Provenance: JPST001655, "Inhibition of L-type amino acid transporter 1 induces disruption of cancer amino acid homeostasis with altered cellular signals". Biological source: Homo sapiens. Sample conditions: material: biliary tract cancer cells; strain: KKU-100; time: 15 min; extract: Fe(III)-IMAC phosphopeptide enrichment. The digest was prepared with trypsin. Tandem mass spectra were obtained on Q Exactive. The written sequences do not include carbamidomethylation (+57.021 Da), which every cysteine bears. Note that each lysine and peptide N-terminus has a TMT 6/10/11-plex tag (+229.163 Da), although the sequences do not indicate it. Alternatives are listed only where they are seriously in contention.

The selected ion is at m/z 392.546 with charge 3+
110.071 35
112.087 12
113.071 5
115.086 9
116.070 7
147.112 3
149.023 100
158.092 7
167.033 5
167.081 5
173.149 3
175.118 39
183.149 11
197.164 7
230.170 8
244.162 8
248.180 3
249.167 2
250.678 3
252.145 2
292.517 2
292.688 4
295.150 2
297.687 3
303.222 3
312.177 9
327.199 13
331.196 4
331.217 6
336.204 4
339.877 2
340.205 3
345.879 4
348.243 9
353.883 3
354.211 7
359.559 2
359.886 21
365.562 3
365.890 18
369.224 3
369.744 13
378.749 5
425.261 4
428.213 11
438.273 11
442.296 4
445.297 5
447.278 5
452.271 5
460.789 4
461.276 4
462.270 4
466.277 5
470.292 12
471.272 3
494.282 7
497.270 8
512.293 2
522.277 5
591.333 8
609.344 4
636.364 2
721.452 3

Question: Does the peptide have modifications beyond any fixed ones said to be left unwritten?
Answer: Yes, report phosphorylation on S4.

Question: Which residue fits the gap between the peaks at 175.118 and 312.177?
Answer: Gap of 137.059 observed, consistent with residue mass 137.059 for histidine (H).

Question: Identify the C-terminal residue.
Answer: Arginine, written R.

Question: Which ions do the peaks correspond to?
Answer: y1 at 175.118, y2 at 312.177, y3 at 425.261, b1 at 331.217, b2++ at 244.162, b3++ at 292.688, y1-NH3 at 158.092, y2-NH3 at 295.150, y4-H3PO4 at 494.282, y5-H3PO4 at 591.333, b2-NH3 at 470.292, b4-H3PO4++ at 327.199, b6-H3PO4++ at 452.271, a1 at 303.222, p-H3PO4+++ at 359.886, imm. H at 110.071, imm. R-NH3 at 112.087, cleaved tag at 230.170

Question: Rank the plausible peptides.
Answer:
  TRPS(ph)LHR | 99%